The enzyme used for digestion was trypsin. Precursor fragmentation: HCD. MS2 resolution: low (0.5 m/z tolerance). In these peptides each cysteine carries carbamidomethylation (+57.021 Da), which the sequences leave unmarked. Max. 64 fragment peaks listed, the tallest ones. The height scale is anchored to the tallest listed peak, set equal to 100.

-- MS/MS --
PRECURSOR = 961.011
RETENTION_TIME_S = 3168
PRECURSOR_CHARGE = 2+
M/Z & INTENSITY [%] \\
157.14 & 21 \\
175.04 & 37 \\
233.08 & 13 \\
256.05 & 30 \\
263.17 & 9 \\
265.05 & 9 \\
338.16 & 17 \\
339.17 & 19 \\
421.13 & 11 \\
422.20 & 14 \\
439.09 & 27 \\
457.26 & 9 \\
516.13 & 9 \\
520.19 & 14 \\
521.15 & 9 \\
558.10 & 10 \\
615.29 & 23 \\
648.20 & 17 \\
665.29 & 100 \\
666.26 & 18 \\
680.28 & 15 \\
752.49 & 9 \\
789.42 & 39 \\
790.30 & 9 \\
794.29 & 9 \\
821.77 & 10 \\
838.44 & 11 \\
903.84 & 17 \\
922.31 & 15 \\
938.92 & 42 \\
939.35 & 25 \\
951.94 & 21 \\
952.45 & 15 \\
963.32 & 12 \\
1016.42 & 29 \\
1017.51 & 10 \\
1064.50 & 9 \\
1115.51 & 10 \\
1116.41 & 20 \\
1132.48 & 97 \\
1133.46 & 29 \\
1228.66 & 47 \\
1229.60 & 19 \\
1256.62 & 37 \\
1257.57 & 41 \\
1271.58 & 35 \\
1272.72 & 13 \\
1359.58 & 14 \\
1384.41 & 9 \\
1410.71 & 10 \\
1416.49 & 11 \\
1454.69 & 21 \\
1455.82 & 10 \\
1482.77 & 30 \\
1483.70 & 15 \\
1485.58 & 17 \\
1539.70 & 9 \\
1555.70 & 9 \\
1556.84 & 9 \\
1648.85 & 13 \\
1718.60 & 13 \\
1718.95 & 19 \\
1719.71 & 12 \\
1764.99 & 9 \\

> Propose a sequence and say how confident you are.
GVVYTIRPLQEPETYR
Posterior probability: 0.99

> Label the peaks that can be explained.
[(665.29, "y5+"), (1132.48, "y9+"), (1228.66, "a11+"), (789.42, "b7+"), (1256.62, "b11+"), (175.04, "y1+"), (1271.58, "y10-NH3+"), (1482.77, "b13+"), (256.05, "b3+"), (1133.46, "y9+ isotope"), (439.09, "y3+"), (615.29, "b6-H2O+"), (1454.69, "a13+"), (157.14, "b2+"), (951.94, "precursor-H2O++"), (666.26, "y5+ isotope"), (648.20, "y5-NH3+"), (338.16, "y2+"), (922.31, "y7+"), (1483.70, "b13+ isotope"), (520.19, "b5+"), (422.20, "y3-NH3+"), (1648.85, "y13-NH3+"), (1272.72, "y10-NH3+ isotope"), (421.13, "y3-H2O+"), (1115.51, "y9-NH3+"), (1764.99, "y14+"), (790.30, "b7+ isotope"), (794.29, "y6+")]

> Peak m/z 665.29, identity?
m/z 665.29 is identified as y5+, representing the last 5 residues (PETYR), charge 1+.

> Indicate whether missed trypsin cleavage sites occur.
No missed cleavages.

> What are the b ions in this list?
b2, b3, b5, b7, b11 and b13.